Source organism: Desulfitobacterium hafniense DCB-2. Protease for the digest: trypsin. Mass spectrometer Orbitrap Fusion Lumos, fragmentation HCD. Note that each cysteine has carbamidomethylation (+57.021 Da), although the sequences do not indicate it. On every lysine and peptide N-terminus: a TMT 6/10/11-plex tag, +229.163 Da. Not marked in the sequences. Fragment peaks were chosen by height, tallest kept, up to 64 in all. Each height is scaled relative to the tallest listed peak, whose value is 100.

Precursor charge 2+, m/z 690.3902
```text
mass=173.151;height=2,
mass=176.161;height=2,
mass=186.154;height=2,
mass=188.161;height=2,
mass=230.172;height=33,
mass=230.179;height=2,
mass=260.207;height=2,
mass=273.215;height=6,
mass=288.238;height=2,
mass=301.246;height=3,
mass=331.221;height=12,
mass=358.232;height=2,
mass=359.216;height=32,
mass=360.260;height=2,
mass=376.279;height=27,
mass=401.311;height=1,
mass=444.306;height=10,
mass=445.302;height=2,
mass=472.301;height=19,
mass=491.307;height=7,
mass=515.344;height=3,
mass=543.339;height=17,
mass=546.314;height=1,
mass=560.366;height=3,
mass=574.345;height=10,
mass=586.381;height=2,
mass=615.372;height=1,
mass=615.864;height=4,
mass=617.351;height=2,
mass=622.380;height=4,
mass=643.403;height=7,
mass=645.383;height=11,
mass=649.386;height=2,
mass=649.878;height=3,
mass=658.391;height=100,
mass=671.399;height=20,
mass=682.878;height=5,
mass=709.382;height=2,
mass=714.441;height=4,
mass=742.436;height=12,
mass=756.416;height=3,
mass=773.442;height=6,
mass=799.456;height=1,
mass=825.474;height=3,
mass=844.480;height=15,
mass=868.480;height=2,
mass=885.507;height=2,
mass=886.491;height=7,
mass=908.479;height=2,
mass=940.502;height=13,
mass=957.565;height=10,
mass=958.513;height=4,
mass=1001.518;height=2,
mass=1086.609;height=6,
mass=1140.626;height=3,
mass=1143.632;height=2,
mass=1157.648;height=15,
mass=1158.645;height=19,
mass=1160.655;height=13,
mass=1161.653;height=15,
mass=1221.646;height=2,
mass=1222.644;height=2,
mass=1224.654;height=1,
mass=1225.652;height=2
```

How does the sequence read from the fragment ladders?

The precursor, m/z 690.3902 with charge state 2+, has neutral mass 1378.766 Da.

y series, read from the C-terminus, beginning at water plus a proton (19.018):
y1 376.279: +357.261 = K(+229.16)
y2 491.307: +115.028 = D
y4 709.382: +218.075 = a gap consistent with A + M(+15.99), or M + S
y6 908.479: +199.097 = a gap consistent with A + Q
Taking the last y ion from MH+ leaves 471.29 = a gap consistent with E + L/I, after taking off the terminal +229.16

b ladder, starting at 1.007 for a proton, read from the N-terminus:
b1 359.216: +358.209 = E with the terminal +229.16
b2 472.301: +113.085 = L/I
b3 543.339: +71.038 = A
b4 671.399: +128.060 = Q
b5 742.436: +71.037 = A
Last b ion to whole peptide (MH+, less water): 619.33 = an unresolved gap

Across the two ladders, b 742.436 to the complement of y 491.307: 147.04 = M(+15.99)

The spectrum matches EIAQAM(ox)DK, whose calculated mass is 1378.753 Da. Telling L from I takes more than these masses.

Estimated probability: 99%
Peaks accounted for: 658.391 is parent-CH4SO++, 230.172 is cleaved tag, 359.216 is b1, 376.279 is y1, 671.399 is b4, 472.301 is b2, 543.339 is b3, 844.480 is y6-CH4SO, 940.502 is b7-CH4SO, 742.436 is b5, 331.221 is a1, 645.383 is y4-CH4SO, 444.306 is a2, 957.565 is y7-CH4SO, 574.345 is y3-CH4SO, 643.403 is a4, 491.307 is y2, 773.442 is y5-CH4SO, 714.441 is a5, 825.474 is b6-CH4SO, 515.344 is a3, 908.479 is y6, 709.382 is y4